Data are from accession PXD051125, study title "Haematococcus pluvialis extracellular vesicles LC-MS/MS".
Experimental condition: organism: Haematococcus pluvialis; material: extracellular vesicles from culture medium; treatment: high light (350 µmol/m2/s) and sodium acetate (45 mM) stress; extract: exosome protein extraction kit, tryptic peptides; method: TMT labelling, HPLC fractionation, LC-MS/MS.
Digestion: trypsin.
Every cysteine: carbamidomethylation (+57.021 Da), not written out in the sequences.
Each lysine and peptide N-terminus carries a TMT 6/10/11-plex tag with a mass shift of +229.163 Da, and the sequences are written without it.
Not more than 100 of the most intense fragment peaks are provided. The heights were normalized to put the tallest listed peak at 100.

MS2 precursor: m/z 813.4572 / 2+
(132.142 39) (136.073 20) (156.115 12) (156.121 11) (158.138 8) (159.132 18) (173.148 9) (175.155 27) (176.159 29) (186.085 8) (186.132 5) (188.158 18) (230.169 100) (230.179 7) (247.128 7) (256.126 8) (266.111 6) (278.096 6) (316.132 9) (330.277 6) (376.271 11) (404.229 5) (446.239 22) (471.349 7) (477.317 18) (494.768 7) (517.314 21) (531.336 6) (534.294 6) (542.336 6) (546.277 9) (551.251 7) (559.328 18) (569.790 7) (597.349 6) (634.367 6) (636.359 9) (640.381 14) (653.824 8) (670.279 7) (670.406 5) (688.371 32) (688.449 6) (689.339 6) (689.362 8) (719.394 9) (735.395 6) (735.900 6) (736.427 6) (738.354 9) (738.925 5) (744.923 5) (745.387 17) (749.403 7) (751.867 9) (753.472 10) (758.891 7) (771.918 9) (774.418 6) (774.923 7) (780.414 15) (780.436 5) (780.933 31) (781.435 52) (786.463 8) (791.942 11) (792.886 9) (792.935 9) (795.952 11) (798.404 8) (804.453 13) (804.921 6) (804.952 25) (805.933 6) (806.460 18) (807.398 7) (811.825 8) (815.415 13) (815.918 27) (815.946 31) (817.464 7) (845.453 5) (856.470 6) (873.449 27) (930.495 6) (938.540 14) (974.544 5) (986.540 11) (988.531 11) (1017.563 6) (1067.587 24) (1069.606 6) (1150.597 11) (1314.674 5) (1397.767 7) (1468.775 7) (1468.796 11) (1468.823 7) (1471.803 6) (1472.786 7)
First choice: SEIEGQLYTK
Reliability: confident, 99%
Mass error: -4.9 ppm; Matched intensity: 32%; Bond coverage: 8 of 9; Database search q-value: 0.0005
Ion assignments: 136.073 imm. Y, 230.169 whole tag, 376.271 y1, 446.239 b2, 477.317 y2, 531.336 a3, 534.294 y7^2, 559.328 b3, 640.381 y3, 688.371 b4, 736.427 y4-NH3, 745.387 b5, 753.472 y4, 804.453 parent-H2O^2, 804.952 parent-NH3^2, 845.453 a6, 873.449 b6, 938.540 y6, 986.540 b7, 1067.587 y7